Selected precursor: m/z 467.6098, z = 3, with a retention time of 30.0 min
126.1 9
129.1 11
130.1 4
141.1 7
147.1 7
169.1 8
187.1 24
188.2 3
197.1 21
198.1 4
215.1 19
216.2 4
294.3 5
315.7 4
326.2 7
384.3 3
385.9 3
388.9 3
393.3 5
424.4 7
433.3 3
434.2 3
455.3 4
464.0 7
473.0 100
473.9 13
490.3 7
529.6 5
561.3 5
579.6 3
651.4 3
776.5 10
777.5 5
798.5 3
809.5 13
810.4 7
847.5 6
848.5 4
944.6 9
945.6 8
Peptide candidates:
- EITIPASKAPVFK: 99%
Modified residues: none
Calculated monoisotopic mass: 1399.8075 Da
Error: +0.0 ppm
Matched intensity: 63%
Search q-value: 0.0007
Protein match: Histone family protein DNA-binding protein (Ccel_2424, B8I5L8)
Precursor neutral mass: 1399.808 Da
Peptide ends: one end was not made by the enzyme
Order not shown by the fragments: E1-T3, S7-K8
Peak identities: 129.1 [y1-18] | 147.1 [y1] | 197.1 [y3(2+)] | 215.1 [a2] | 294.3 [y2] | 326.2 [b3-18] | 388.9 [y7(2+)] | 393.3 [y3] | 424.4 [y8(2+)] | 473.0 [y9(2+)] | 490.3 [y4] | 529.6 [y10(2+)] | 561.3 [y5] | 776.5 [y7] | 777.5 [y7 isotope] | 847.5 [y8] | 848.5 [y8 isotope] | 944.6 [y9]

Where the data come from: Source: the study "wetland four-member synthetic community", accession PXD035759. The sample: organism: Ruminiclostridium cellulolyticum + Desulfovibrio vulgaris + Methanospirillum hungatei + Methanosaeta concilii; strain: H10 + Hildenborough + JF-1 + GP6; material: cells (quad-culture cell pellet); medium: modified VM medium with 10 g/L cellulose. The protein sample was treated with trypsin for digestion. Fragmentation: HCD; instrument: LTQ Orbitrap Elite. Fragment masses are of low resolution, good to about 0.5 m/z.